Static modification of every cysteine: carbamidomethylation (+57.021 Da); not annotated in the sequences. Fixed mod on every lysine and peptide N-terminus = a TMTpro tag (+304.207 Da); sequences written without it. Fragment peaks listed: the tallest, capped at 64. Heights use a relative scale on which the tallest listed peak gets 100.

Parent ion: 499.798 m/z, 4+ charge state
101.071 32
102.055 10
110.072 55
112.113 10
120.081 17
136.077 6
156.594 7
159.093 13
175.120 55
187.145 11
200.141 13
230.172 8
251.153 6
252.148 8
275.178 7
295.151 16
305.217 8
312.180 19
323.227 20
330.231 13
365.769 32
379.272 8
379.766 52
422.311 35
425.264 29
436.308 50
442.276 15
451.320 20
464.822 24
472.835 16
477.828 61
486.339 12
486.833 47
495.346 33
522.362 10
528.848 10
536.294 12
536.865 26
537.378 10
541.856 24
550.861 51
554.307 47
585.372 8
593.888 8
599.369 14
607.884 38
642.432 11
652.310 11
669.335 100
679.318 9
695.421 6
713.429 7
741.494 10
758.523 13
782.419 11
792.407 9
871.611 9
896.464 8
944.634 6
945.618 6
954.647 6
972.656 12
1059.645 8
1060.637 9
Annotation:
y1+ +R: 175.120
y2+ +H: 312.180
y2++: 156.594
y3+ +L: 425.264
y4+ +E: 554.307
y5+ +D: 669.335
y6+ +I: 782.419
y7+ +N: 896.464
b3++ +RVV: 330.231
b4+ +V: 758.523
b4++: 379.766
b5+ +I: 871.611
b5++: 436.308
b6+ +T: 972.656
b6++: 486.833
b7++ +Q: 550.861
b8++ +N: 607.884
y2-NH3+: 295.151
y4-H2O+: 536.294
y5-NH3+: 652.310
b3-NH3+: 642.432
b4-NH3+: 741.494
b6-H2O+: 954.647
b6-H2O++: 477.828
b7-H2O++: 541.856
b8-NH3++: 599.369
b10-NH3++: 713.429
internal-LH: 251.153
Q immonium: 101.071
E immonium: 102.055
H immonium: 110.072
cleaved tag: 305.217
ID: RVVVITQNIDELHR (99%)
PTMs: only the fixed ones
Molecular formula: C81[13C]7H151N25[15N]2O25
Source protein: NAD-dependent protein deacylase sirtuin-5, mitochondrial (Sirt5, Q8K2C6)
Protein positions: 134-147
Precursor neutral mass: 1995.163 Da
Order taken from the database: R1-V3

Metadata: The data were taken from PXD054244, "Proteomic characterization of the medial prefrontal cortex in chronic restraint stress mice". Source species: Mus musculus. Sample conditions: material: medial prefrontal cortex. Cleavage enzyme: trypsin. Spectra were acquired on Orbitrap Fusion Lumos.